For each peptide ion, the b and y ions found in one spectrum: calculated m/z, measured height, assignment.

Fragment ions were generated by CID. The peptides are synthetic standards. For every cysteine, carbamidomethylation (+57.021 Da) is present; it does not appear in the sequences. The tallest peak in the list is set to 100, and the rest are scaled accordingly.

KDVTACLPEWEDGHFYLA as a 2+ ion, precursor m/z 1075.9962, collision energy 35
343.198	2	b3
444.245	2	b4
515.282	5	b5
650.330	2	y5
675.313	6	b6
707.351	8	y6
788.397	42	b7
819.865	22	b14(2+)
822.378	6	y7
885.450	4	b8
893.399	39	b15(2+)
951.421	8	y8
954.435	2	y16(2+)
974.930	71	b16(2+)
1011.949	3	y17(2+)
1014.492	13	b9
1031.472	100	b17(2+)
1137.500	10	y9
1200.572	9	b10
1266.543	2	y10
1329.614	8	b11
1363.595	64	y11
1444.641	15	b12
1476.679	9	y12
1501.663	3	b13
1636.710	7	y13
1638.722	7	b14
1707.747	4	y14
1808.795	3	y15
1907.863	1	y16

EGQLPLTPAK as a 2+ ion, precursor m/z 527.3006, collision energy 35
218.150	1	y2
313.697	2	y6(2+)
315.130	20	b3
370.239	2	y7(2+)
416.250	10	y4
428.214	10	b4
434.269	4	y8(2+)
462.779	3	y9(2+)
626.387	100	y6
638.351	2	b6
739.471	16	y7
836.451	1	b8
907.488	3	b9
924.551	2	y9

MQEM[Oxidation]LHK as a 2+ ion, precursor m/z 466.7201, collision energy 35
147.113	14	y1
260.106	33	b2
272.649	7	y4(2+)
284.172	9	y2
337.171	5	y5(2+)
389.149	14	b3
393.667	8	b6(2+)
397.256	10	y3
401.200	25	y6(2+)
536.184	6	b4
544.291	19	y4
649.268	7	b5
673.334	100	y5
786.327	40	b6
801.392	23	y6

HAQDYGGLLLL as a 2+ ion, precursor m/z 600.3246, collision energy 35
245.186	6	y2
358.270	2	y3
421.693	2	b8(2+)
478.235	26	b9(2+)
534.777	100	b10(2+)
585.397	3	y6
842.379	5	b8
955.463	20	b9
1068.547	2	b10

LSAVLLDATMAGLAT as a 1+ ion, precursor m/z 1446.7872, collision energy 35
597.397	2	b6
735.371	2	y8
783.461	4	b8
850.398	2	y9
884.509	13	b9
1015.549	8	b10
1086.586	28	b11
1143.608	31	b12
1246.671	2	y13
1256.692	95	b13
1327.729	100	b14

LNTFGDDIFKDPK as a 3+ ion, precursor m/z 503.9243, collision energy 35
228.134	5	b2
244.166	51	y2
329.182	2	b3
517.761	2	y9(2+)
591.295	6	y10(2+)
634.356	100	y5
641.819	23	y11(2+)
698.841	2	y12(2+)

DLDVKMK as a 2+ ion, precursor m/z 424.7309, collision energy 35
147.113	14	y1
229.118	23	b2
253.162	2	y4(2+)
278.153	7	y2
286.158	2	b5(2+)
310.675	8	y5(2+)
344.145	20	b3
367.217	44	y6(2+)
406.248	15	y3
443.214	5	b4
505.317	27	y4
571.309	2	b5
620.344	100	y5
702.349	58	b6

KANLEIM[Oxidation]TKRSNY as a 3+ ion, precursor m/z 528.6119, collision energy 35
182.081	1	y1
383.156	2	y3
384.704	3	y6(2+)
408.718	2	b7(2+)
427.266	2	b4
458.221	5	y7(2+)
459.242	2	b8(2+)
514.763	29	y8(2+)
523.289	20	b9(2+)
539.257	11	y4
556.309	9	b5
579.285	8	y9(2+)
601.340	2	b10(2+)
635.827	10	y10(2+)
667.352	3	y5
669.393	8	b6
692.848	47	y11(2+)
701.877	5	b12(2+)
728.367	100	y12(2+)
768.400	8	y6
915.435	2	y7

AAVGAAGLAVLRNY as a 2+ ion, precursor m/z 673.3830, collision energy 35
242.150	2	b3
296.124	31	y2
299.171	5	b4
370.208	13	b5
424.753	5	y7(2+)
441.246	18	b6
452.225	44	y3
453.264	13	y8(2+)
498.267	8	b7
524.301	17	y10(2+)
525.825	58	b12(2+)
552.812	8	y11(2+)
565.309	52	y4
582.846	44	b13(2+)
602.346	58	y12(2+)
611.351	57	b8
637.864	33	y13(2+)
664.378	64	y5
682.388	17	b9
735.415	65	y6
781.457	35	b10
848.499	10	y7
894.541	40	b11
905.520	24	y8
976.557	38	y9
1047.595	12	y10
1050.642	100	b12
1104.616	18	y11
1164.685	4	b13

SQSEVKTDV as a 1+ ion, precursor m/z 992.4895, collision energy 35
334.161	2	y3
432.173	7	b4
462.256	49	y4
531.241	25	b5
561.324	26	y5
659.336	8	b6
690.367	5	y6
760.384	69	b7
777.399	20	y7
875.411	100	b8

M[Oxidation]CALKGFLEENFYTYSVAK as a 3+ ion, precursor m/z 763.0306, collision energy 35
284.160	2	y5(2+)
308.073	5	b2
317.218	4	y3
379.110	8	b3
404.250	11	y4
416.216	1	y7(2+)
469.235	6	b8(2+)
489.750	3	y8(2+)
492.194	12	b4
533.757	14	b9(2+)
546.772	3	y9(2+)
567.314	18	y5
598.278	27	b10(2+)
611.293	6	y10(2+)
620.289	7	b5
655.299	46	b11(2+)
668.361	51	y6
675.814	4	y11(2+)
677.311	8	b6
728.834	69	b12(2+)
732.356	15	y12(2+)
805.891	6	y13(2+)
810.365	16	b13(2+)
824.379	9	b7
831.425	100	y7
834.401	5	y14(2+)
860.889	8	b14(2+)
898.449	13	y15(2+)
937.463	18	b8
942.421	6	b15(2+)
954.991	9	y16(2+)
978.493	40	y8
985.937	8	b16(2+)
990.509	24	y17(2+)
1066.506	14	b9
1070.525	6	y18(2+)
1070.990	14	b18(2+)
1092.536	26	y9
1195.549	8	b10
1221.579	10	y10
1309.592	2	b11
1350.621	5	y11
1456.660	1	b12